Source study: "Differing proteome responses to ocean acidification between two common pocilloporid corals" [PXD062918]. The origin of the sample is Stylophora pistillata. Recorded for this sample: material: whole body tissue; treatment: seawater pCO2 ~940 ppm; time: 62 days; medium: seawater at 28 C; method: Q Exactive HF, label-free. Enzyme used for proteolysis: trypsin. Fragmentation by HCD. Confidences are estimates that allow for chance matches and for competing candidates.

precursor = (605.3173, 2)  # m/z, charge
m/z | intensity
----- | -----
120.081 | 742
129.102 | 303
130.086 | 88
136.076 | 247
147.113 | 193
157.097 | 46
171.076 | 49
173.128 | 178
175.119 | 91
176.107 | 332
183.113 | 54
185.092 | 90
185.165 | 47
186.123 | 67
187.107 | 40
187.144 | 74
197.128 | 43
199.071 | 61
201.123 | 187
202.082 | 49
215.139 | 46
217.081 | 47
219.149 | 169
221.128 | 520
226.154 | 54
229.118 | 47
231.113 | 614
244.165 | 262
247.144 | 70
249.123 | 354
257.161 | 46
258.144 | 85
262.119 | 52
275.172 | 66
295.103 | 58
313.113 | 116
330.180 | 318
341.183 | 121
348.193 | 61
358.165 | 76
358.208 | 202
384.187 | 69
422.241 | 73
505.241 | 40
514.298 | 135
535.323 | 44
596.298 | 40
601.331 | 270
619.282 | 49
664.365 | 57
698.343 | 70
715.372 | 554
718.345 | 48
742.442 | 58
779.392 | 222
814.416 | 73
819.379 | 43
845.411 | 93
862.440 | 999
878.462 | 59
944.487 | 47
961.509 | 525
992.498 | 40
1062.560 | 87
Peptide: FTVFNSGVNPK
P(correct): 99%
Molecular formula: C56H84N14O16; Theoretical neutral mass: 1208.6190 Da; Precursor error: +0.9 ppm; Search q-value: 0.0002; Species: Stylophora pistillata; Residues whose order the peaks leave open: G7-V8
Peak labels: y1+ 147.113; y2+ 244.165; y3+ 358.208; y5+ 514.298; y6+ 601.331; y7+ 715.372; y8+ 862.440; y9+ 961.509; y10+ 1062.560; b2+ 249.123; b3+ 348.193; y1-H2O+ 129.102; y1-NH3+ 130.086; y2-H2O+ 226.154; y3-NH3+ 341.183; y7-NH3+ 698.343; y8-NH3+ 845.411; y9-NH3+ 944.487; b2-H2O+ 231.113; b3-H2O+ 330.180; a2+ 221.128; int(GV) 157.097; int(TV-CO) 173.128; int(TV-H2O) 183.113; int(TV) 201.123; int(NS) 202.082; int(VF-CO) 219.149; int(VF) 247.144; int(FN) 262.119; immonium F 120.081